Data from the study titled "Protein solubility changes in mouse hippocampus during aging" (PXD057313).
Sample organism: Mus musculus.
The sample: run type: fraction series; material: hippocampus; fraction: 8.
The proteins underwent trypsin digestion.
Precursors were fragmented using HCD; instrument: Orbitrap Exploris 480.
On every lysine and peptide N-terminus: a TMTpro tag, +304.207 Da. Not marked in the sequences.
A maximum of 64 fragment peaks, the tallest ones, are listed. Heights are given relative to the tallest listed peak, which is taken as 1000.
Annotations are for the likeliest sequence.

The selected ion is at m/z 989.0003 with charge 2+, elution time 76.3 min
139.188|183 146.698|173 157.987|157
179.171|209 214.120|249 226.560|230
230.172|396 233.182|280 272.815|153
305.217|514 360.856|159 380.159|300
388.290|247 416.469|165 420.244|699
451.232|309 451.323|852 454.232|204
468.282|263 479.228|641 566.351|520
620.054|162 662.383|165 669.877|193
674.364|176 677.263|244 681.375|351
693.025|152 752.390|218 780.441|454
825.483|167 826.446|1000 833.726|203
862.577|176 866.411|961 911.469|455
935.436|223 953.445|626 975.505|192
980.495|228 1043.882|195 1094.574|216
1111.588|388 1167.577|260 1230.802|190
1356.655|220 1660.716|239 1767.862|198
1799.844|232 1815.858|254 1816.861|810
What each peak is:
305.217,intact tag
420.244,b1
451.323,y1
566.351,y2
681.375,y3
866.411,b5
911.469,y5
935.436,b6-18
953.445,b6
980.495,prec-17^2+
1111.588,y7
1167.577,b8
Suggested sequence: DTTEDSITEDDK (prob. 99%)
Modifications: only the fixed ones; Molecular formula: C69[13C]14H135N15[15N]4O35; Intensity explained: 37%; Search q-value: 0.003; Residues the ladder does not order: T2-D5